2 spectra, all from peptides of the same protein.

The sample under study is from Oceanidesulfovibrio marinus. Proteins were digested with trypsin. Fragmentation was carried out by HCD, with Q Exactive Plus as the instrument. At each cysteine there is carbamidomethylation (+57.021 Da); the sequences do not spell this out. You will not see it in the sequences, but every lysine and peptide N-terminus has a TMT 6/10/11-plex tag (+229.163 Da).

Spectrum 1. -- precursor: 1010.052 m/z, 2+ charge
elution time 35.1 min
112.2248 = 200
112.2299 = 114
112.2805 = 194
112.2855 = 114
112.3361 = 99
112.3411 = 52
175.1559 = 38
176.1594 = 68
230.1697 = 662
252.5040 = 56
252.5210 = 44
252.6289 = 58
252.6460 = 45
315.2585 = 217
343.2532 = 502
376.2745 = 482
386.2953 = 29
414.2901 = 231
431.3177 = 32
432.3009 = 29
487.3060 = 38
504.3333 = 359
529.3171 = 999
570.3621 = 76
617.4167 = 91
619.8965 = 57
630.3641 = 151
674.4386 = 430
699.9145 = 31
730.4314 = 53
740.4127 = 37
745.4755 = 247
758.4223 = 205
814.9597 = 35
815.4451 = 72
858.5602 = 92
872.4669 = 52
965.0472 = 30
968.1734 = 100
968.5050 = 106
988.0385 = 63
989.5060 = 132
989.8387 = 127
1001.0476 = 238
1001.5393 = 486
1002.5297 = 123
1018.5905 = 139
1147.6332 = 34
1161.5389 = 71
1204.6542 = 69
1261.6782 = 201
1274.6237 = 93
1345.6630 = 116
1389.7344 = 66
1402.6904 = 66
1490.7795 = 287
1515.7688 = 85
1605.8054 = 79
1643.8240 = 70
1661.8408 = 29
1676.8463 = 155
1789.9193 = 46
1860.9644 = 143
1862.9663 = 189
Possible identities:
1. IADTQGGECLAGLQK | 0.99
Labelled peaks: 230.1697 = whole tag, 315.2585 = a1, 343.2532 = b1, 376.2745 = y1, 386.2953 = a2, 414.2901 = b2, 487.3060 = y2-NH3, 504.3333 = y2, 529.3171 = b3, 617.4167 = y3, 630.3641 = b4, 674.4386 = y4, 730.4314 = a5, 740.4127 = b5-H2O, 745.4755 = y5, 758.4223 = b5, 815.4451 = b6, 858.5602 = y6, 872.4669 = b7, 1001.0476 = prec-H2O 2+, 1001.5393 = prec-NH3 2+, 1018.5905 = y7, 1147.6332 = y8, 1161.5389 = b9, 1204.6542 = y9, 1261.6782 = y10, 1274.6237 = b10, 1345.6630 = b11, 1389.7344 = y11, 1402.6904 = b12, 1490.7795 = y12, 1515.7688 = b13, 1605.8054 = y13, 1643.8240 = b14, 1676.8463 = y14

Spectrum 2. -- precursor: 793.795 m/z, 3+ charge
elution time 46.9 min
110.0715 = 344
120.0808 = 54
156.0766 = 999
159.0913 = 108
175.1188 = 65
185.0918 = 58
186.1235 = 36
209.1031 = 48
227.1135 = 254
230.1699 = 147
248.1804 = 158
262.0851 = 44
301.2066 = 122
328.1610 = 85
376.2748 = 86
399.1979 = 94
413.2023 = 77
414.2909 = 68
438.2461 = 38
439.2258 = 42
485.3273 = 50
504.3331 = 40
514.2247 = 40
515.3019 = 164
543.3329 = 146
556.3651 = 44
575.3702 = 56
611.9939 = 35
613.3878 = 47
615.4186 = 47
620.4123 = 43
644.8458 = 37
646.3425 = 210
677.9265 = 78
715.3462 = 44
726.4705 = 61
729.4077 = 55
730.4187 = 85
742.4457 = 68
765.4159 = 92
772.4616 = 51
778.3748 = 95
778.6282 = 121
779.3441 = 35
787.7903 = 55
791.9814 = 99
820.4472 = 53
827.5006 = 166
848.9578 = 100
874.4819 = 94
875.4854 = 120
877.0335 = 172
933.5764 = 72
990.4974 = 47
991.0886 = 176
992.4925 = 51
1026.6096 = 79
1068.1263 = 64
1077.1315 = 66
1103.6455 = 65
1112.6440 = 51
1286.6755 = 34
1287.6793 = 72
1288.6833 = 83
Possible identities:
1. AIAAGIVGKDEVAVLDATAH | 0.99
Labelled peaks: 110.0715 = imm. H, 156.0766 = y1, 209.1031 = y2-H2O, 227.1135 = y2, 230.1699 = whole tag, 301.2066 = b1, 328.1610 = y3, 399.1979 = y4, 414.2909 = b2, 485.3273 = b3, 514.2247 = y5, 556.3651 = b4, 613.3878 = b5, 620.4123 = b9 2+, 677.9265 = b10 2+, 726.4705 = b6, 742.4457 = b11 2+, 787.7903 = prec-H2O 3+, 791.9814 = b12 2+, 827.5006 = b13 2+, 875.4854 = y15-NH3 2+, 877.0335 = b14 2+, 933.5764 = b15 2+, 991.0886 = b16 2+, 1026.6096 = b17 2+, 1068.1263 = b18-H2O 2+, 1077.1315 = b18 2+, 1103.6455 = b19-H2O 2+, 1112.6440 = b19 2+

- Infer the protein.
  Threonine synthase (thrC, A0A6P1ZHD2).

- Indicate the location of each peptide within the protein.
  IADTQGGECLAGLQK (370-384), AIAAGIVGKDEVAVLDATAH (385-404).

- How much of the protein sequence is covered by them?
  Sequence coverage is 7% (35 of 471 residues).